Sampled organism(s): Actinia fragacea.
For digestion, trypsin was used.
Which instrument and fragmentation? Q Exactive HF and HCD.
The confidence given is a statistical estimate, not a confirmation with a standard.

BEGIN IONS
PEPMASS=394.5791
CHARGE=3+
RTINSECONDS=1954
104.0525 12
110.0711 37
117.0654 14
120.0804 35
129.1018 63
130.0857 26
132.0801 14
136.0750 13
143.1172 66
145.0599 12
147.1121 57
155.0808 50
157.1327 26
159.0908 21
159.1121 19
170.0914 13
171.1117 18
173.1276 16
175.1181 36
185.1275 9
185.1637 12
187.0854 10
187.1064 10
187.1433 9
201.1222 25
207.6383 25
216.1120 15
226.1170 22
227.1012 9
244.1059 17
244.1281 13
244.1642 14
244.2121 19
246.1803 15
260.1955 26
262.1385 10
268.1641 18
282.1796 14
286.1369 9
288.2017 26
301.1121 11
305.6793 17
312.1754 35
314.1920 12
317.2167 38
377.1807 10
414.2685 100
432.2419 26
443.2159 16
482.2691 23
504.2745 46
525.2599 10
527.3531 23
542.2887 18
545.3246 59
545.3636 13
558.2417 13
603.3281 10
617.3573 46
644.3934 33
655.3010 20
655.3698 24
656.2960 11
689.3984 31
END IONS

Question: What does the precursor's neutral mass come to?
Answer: Multiplying (m/z − 1.00728) by 3 gives a neutral mass of 1180.715 Da.

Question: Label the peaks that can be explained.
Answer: {"y1-H2O": 129.1018, "y1-NH3": 130.0857, "y1": 147.1121, "y3^2": 159.1121, "y4^2": 207.6383, "y2": 260.1955, "int IPG": 268.1641, "int DQG": 301.1121, "y3": 317.2167, "y4": 414.2685, "b5-NH3": 525.2599, "y5": 527.3531, "b5": 542.2887, "b6": 655.3698}

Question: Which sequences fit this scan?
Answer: IKDQGIIPGIK (confident)

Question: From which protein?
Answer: Fructose-bisphosphate aldolase (LOC116288771, A0A6P8H7K2, Actinia tenebrosa), residues 95 to 105.

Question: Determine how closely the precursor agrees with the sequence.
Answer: The computed m/z is 394.5799; the error is therefore -2.1 ppm.